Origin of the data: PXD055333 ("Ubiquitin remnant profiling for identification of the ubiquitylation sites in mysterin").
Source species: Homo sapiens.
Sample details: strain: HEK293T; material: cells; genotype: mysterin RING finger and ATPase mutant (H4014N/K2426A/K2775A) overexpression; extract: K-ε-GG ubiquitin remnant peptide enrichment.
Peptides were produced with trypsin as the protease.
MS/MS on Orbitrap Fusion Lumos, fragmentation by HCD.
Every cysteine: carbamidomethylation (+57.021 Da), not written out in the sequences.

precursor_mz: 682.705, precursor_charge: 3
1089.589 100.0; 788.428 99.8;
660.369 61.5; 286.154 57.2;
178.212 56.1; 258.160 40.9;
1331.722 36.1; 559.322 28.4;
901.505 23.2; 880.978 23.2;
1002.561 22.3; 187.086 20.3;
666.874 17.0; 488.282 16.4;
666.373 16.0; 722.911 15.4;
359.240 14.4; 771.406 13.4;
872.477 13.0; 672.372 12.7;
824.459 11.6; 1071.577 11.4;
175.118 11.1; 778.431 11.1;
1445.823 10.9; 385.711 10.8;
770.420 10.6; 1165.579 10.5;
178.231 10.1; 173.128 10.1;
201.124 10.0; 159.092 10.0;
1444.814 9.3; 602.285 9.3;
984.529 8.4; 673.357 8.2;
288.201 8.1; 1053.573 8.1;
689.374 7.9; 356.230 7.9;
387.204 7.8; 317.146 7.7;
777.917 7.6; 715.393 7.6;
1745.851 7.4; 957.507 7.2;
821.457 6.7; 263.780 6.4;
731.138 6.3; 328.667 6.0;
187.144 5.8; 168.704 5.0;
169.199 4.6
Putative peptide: VWTSQLK(gg)STIQTAEALR
How sure: 0.99
Close rivals: none found
Modified residues: a diglycine remnant of ubiquitin on K7
Theoretical neutral mass: 2045.0906 Da
Explained intensity: 77%
Bonds covered: 14 of 16
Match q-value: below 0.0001
Protein match: 6-phosphofructo-2-kinase/fructose-2,6-bisphosphatase 3 (PFKFB3, Q16875)
Neutral mass: 2045.093 Da
Peak identities:
mz,ion
1089.589,y10
788.428,y7
660.369,y6
286.154,b2
258.160,a2
1331.722,y11
559.322,y5
901.505,y8
880.978,y15^2
1002.561,y9
666.874,y11^2 iso1
488.282,y4
666.373,y11^2
722.911,y12^2
359.240,y3
771.406,y7-NH3
872.477,y15-NH3^2
1071.577,y10-H2O
175.118,y1
778.431,y13-NH3^2
1445.823,y12 iso1
385.711,y7-H2O^2
770.420,y7-H2O
159.092,immonium W
1444.814,y12
602.285,b5
984.529,y9-H2O
288.201,y2
356.230,internal LK(gg)
387.204,b3
317.146,internal TSQ
957.507,b7
821.457,y14-H2O^2